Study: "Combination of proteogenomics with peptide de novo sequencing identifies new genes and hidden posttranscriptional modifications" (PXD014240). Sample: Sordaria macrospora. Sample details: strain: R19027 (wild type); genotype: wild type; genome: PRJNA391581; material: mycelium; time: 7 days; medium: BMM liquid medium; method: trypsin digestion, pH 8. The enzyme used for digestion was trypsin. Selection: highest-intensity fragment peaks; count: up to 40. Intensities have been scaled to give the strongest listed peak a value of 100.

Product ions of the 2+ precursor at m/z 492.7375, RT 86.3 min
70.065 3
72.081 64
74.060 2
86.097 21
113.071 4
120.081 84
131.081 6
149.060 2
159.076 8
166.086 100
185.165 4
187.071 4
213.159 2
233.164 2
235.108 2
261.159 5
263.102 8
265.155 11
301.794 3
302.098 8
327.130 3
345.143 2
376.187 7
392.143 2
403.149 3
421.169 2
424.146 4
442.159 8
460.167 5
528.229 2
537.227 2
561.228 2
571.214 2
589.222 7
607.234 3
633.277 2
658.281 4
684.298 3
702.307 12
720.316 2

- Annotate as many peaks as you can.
  y1 +F 166.086 | y2 +V 265.155 | b2 +GT 159.076 | b4 +GE 345.143 | b5 +D 460.167 | b6 +F 607.234 | b7 +L 720.316 | b4-H2O 327.130 | b5-H2O 442.159 | b6-H2O 589.222 | b7-H2O 702.307 | a2 131.081 | internal-LV-CO 185.165 | internal-GE 187.071 | internal-LV 213.159 | internal-FL-CO 233.164 | internal-DF-CO 235.108 | internal-FL 261.159 | internal-DF 263.102 | internal-GED 302.098 | internal-DFL 376.187 | internal-EDF 392.143 | internal-TGED 403.149 | immonium V 72.081 | immonium T 74.060 | immonium L/I 86.097 | immonium F 120.081

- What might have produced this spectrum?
  GTGEDFLVF
Confidence in the match: near certain, 99%

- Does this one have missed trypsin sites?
  None were missed.

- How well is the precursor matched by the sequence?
  Expected m/z 492.7373; deviation +0.4 ppm.

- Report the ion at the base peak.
  The signal at m/z 166.086 corresponds to y1, namely the last residue (F), charge 1+.